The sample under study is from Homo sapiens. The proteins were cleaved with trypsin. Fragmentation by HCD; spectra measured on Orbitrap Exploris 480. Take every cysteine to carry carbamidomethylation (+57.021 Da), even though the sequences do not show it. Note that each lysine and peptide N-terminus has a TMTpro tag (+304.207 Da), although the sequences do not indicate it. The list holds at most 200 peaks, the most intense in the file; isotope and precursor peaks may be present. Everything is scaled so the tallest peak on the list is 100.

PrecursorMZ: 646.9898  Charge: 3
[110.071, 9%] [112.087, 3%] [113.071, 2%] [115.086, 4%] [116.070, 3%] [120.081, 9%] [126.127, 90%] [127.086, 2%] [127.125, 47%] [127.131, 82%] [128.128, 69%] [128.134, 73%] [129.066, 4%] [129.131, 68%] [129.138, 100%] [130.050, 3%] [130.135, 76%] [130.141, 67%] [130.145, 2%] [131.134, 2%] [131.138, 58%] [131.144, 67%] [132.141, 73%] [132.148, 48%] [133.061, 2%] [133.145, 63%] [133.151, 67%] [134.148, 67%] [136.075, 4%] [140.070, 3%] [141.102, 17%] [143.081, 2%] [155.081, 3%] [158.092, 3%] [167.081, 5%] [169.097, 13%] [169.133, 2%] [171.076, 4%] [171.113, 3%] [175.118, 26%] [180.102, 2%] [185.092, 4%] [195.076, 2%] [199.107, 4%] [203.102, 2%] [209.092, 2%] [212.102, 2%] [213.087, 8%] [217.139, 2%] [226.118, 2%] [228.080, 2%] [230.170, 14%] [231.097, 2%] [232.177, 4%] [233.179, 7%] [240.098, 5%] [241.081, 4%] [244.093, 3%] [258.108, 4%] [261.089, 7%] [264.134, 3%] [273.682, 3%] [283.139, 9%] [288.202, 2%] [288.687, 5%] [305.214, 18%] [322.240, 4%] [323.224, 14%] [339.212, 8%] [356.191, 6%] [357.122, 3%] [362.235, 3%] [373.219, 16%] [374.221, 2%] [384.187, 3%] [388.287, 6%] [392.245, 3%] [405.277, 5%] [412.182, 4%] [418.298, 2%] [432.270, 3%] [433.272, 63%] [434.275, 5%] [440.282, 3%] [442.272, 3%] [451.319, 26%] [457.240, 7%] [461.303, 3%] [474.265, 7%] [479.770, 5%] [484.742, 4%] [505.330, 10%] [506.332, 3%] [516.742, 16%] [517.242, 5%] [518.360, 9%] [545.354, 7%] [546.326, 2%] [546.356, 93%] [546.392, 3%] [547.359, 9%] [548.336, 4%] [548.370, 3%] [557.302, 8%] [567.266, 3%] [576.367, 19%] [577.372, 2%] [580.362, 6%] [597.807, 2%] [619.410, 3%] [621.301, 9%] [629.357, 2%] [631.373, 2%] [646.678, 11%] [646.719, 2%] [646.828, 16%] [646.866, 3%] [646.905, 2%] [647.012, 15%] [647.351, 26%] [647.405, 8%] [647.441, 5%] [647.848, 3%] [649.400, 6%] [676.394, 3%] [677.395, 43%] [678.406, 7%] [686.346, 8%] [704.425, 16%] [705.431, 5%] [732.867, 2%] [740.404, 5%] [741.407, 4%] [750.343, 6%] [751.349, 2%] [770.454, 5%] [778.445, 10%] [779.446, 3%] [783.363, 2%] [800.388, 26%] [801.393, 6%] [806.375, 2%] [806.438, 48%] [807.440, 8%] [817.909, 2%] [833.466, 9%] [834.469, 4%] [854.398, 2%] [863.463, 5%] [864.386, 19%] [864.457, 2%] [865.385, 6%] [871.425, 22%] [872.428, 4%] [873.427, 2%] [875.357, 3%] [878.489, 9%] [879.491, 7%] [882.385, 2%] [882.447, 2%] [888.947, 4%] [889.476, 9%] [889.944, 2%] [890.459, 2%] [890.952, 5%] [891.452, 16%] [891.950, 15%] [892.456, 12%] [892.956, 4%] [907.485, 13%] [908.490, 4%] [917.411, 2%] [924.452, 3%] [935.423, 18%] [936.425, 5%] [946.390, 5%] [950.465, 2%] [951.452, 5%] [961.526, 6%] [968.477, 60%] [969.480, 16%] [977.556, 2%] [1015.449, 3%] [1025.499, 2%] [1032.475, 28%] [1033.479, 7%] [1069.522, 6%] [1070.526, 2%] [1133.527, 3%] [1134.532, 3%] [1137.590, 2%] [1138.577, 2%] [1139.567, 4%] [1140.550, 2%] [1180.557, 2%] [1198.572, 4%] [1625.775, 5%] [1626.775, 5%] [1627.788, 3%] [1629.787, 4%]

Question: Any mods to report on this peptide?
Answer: Affirmative: oxidation on M10.

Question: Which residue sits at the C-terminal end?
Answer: Arginine, R.

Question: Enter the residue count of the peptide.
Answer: Number of residues: 14.

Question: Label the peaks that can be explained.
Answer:
112.087: imm. R-NH3
126.127: reporter ion
127.125: reporter ion
127.131: reporter ion
128.128: reporter ion
128.134: reporter ion
129.131: reporter ion
129.138: reporter ion
130.135: reporter ion
130.141: reporter ion
130.145: reporter ion
131.134: reporter ion
131.138: reporter ion
131.144: reporter ion
132.141: reporter ion
132.148: reporter ion
133.145: reporter ion
133.151: reporter ion
134.148: reporter ion
141.102: int. PA-CO
158.092: y_1-NH3
169.097: int. PA
171.113: int. TP-CO
175.118: y_1
199.107: int. TP
203.102: int. ET-CO
213.087: int. ET-H2O
231.097: int. ET
244.093: int. NE
261.089: int. ME
283.139: int. PAN
305.214: intact tag
356.191: y_3-NH3
373.219: y_3
374.221: y_3 isotope
384.187: int. TPAN
405.277: a_1
412.182: int. PANE
433.272: b_1
434.275: b_1 isotope
457.240: y_4-NH3
474.265: y_4
484.742: y_9-CH4SO(2+)
516.742: y_9(2+)
517.242: y_9(2+) isotope
518.360: a_2
546.356: b_2
547.359: b_2 isotope
557.302: y_5-CH4SO
567.266: y_10(2+)
621.301: y_5
649.400: a_3
677.395: b_3
686.346: y_6-CH4SO
750.343: y_6
751.349: y_6 isotope
778.445: a_4
779.446: a_4 isotope
800.388: y_7-CH4SO
801.393: y_7-CH4SO isotope
806.438: b_4
807.440: b_4 isotope
864.386: y_7
865.385: y_7 isotope
871.425: y_8-CH4SO
872.428: y_8-CH4SO isotope
873.427: y_8-CH4SO 2nd isotope
879.491: a_5
889.476: b_5-H2O
890.459: b_5-NH3
907.485: b_5
908.490: b_5 isotope
917.411: y_8-H2O
935.423: y_8
936.425: y_8 isotope
968.477: y_9-CH4SO
969.480: y_9-CH4SO isotope
1015.449: y_9-NH3
1032.475: y_9
1033.479: y_9 isotope
1069.522: y_10-CH4SO
1070.526: y_10-CH4SO isotope
1133.527: y_10
1134.532: y_10 isotope
1198.572: y_11-CH4SO

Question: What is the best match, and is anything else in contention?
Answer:
1. QLMETPANEM[+15.9949]TPTR (prob. 0.99)

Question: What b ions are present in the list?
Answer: b1, b2, b3, b4 and b5.

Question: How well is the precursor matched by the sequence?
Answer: theoretical_mz=646.9910; error=-1.8 ppm.

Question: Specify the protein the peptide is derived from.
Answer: Cytosol aminopeptidase (LAP3, P28838), residues 201 to 214.

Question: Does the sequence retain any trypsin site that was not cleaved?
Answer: None present.